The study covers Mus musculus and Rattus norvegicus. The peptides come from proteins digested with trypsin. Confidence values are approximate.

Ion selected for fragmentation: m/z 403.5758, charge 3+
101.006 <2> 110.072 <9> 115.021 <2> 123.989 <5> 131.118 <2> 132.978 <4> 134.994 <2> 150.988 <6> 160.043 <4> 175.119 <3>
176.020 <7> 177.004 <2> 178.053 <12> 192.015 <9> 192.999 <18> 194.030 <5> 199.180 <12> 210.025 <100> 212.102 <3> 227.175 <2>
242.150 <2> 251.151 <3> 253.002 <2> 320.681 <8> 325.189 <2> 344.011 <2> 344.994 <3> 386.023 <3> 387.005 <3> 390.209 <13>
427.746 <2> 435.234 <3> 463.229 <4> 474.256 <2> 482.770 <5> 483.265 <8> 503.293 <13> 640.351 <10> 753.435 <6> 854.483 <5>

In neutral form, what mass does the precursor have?
Applying (m/z − 1.00728) × 3 yields 1207.706 Da.

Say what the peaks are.
| m/z | ion |
|---|---|
| 175.119 | y(1) |
| 390.209 | y(4) |
| 503.293 | y(5) |
| 640.351 | y(6) |
| 320.681 | y(6)^2+ |
| 753.435 | y(7) |
| 854.483 | y(8) |
| 427.746 | y(8)^2+ |
| 227.175 | b(2) |
| 482.770 | y(9)-H2O^2+ |
| 483.265 | y(9)-NH3^2+ |
| 199.180 | a(2) |
| 110.072 | imm. H |

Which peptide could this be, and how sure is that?
LLQTLHLGTGR (confidence 99%)

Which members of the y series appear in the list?
y1, y4, y5, y6, y7 and y8.

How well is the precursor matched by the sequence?
Expected m/z 403.5752; deviation +1.5 ppm.

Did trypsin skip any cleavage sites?
None.

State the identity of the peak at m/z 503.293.
m/z 503.293 corresponds to y(5), i.e. the last 5 residues (LGTGR), charge 1+.